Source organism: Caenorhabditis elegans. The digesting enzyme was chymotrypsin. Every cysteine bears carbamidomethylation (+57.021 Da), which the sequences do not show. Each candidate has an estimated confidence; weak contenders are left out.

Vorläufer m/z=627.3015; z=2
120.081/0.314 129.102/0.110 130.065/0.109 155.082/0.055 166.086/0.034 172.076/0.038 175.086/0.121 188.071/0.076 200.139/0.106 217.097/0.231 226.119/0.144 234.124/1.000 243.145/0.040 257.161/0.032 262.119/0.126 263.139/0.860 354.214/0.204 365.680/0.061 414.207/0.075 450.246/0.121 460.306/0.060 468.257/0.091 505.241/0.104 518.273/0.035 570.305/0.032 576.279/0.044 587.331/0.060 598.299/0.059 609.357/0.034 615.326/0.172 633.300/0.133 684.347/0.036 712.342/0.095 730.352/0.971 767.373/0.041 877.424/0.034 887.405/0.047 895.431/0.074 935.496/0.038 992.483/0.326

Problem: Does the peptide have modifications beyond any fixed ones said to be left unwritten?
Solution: None.

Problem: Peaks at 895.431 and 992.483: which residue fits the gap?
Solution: Spacing 97.052 -> proline (P), residue mass 97.053.

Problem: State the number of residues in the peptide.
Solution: Residue count: 11.

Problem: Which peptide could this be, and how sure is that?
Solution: NFPGAKNFDPF
How sure: confident

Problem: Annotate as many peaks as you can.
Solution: F immonium at 120.081, int(PG) at 155.082, y1 at 166.086, int(AK) at 200.139, int(PGA) at 226.119, a2 at 234.124, int(KN) at 243.145, int(GAK) at 257.161, b2 at 262.119, y2 at 263.139, int(PGAK) at 354.214, int(PGAKN) at 468.257, int(KNFD) at 505.241, a6 at 587.331, b6-NH3 at 598.299, b6 at 615.326, b7-NH3 at 712.342, y6 at 767.373, y8-H2O at 877.424, y8 at 895.431, y9 at 992.483

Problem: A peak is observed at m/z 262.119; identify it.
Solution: m/z 262.119 represents b2, namely the first 2 residues (NF), charge 1+.

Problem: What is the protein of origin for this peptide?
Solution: Glutamate dehydrogenase (gdh-1, Q23621), residues 338 to 348.